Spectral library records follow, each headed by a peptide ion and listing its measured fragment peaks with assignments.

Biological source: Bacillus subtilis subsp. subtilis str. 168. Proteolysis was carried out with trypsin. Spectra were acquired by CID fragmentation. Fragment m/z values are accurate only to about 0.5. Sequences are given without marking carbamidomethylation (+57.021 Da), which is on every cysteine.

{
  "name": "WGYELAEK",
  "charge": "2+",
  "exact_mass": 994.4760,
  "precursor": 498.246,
  "ms2": {"159.08": 2, "227.09": 3, "244.15": [3, "b2"], "260.17": 5, "276.08": [3, "y2"], "302.06": 3, "347.20": [9, "y3"], "390.21": 2, "407.09": [2, "b3"], "432.25": 2, "459.24": 3, "460.23": [7, "y4"], "475.85": 9, "479.36": 3, "480.61": 18, "481.33": 3, "486.21": 6, "488.09": 9, "489.64": [100, "prec-H2O²⁺"], "519.08": 7, "546.42": 23, "569.93": 3, "589.29": [6, "y5"], "595.98": 22, "596.94": 2, "605.30": 2, "625.52": 6, "632.22": 7, "660.60": 8, "682.29": 3, "703.30": 7, "733.36": 5, "734.40": 3, "735.41": [10, "y6-NH3"], "736.44": [3, "y6-NH3+i"], "752.43": [12, "y6"], "781.34": 4, "809.44": [10, "y7"], "832.35": 4, "864.42": 2}
}
Estimated probability: 99%

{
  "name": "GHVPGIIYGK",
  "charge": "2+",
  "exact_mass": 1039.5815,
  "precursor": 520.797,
  "ms2": {"167.14": [2, "a2"], "178.11": [5, "b2-NH3"], "195.06": [25, "b2"], "196.16": 1, "232.20": 1, "266.20": [1, "a3"], "276.16": [8, "b3-H2O"], "277.20": 1, "294.14": [41, "b3"], "295.14": 5, "367.26": [3, "y3"], "480.39": [2, "y4"], "503.31": 14, "503.92": 6, "512.07": [2, "prec-H2O²⁺"], "619.32": 1, "650.51": 1, "674.47": [3, "b7"], "727.64": 1, "747.51": [100, "y7"], "748.50": [36, "y7+i"], "808.68": 2, "814.54": 3, "837.61": [1, "b8"], "846.57": [22, "y8"], "847.55": [8, "y8+i"], "894.56": [1, "b9"]}
}
Estimated probability: 99%

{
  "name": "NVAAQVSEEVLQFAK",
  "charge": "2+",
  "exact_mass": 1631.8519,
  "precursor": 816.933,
  "ms2": {"401.27": 16, "493.28": [15, "y4"], "583.30": [16, "b6"], "606.42": [21, "y5"], "634.44": 20, "699.39": 33, "701.64": 16, "702.59": 22, "705.40": [15, "y6"], "734.79": 19, "760.05": [19, "y14²⁺"], "762.40": 16, "763.58": 26, "764.53": 18, "780.23": 35, "781.59": 22, "785.24": 18, "789.60": 19, "795.56": 21, "798.52": 55, "799.42": 30, "804.39": 25, "834.40": [47, "y7"], "891.55": 18, "931.67": 30, "933.36": 22, "995.87": 52, "996.75": 26, "1006.51": 19, "1027.66": [23, "b10"], "1040.77": 18, "1047.69": 26, "1050.54": [66, "y9"], "1052.62": 100, "1053.70": 24, "1109.27": 16, "1118.50": 40, "1140.63": [27, "b11"], "1149.77": [27, "y10"], "1268.67": [22, "b12"]}
}
Estimated probability: 99%

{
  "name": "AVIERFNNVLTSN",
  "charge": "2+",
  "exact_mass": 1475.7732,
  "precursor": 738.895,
  "ms2": {"321.08": [19, "y3"], "434.15": [34, "y4"], "533.27": [12, "y5"], "569.46": [8, "b5"], "578.93": [13, "b10²⁺"], "585.00": 8, "607.50": 25, "608.48": 11, "620.45": 18, "629.42": [24, "b11²⁺ or y6-H2O"], "646.67": 8, "650.18": 10, "653.98": [8, "y11²⁺"], "655.57": 20, "662.90": 79, "663.94": 59, "664.88": 8, "672.86": [18, "b12²⁺"], "703.61": [17, "y12²⁺"], "711.98": 13, "716.47": [16, "b6"], "720.22": 10, "721.13": 61, "721.99": 9, "729.21": 9, "729.99": [16, "prec-H2O²⁺"], "830.51": [10, "b7"], "849.15": 61, "927.49": [7, "b8-NH3"], "944.54": [23, "b8"], "949.82": 10, "993.68": 31, "1033.69": 12, "1034.82": 8, "1043.56": [100, "b9"], "1044.62": [19, "b9+i"], "1156.65": [97, "b10"], "1157.69": [17, "b10+i"], "1214.61": 9, "1257.80": [38, "b11"]}
}
Estimated probability: 99%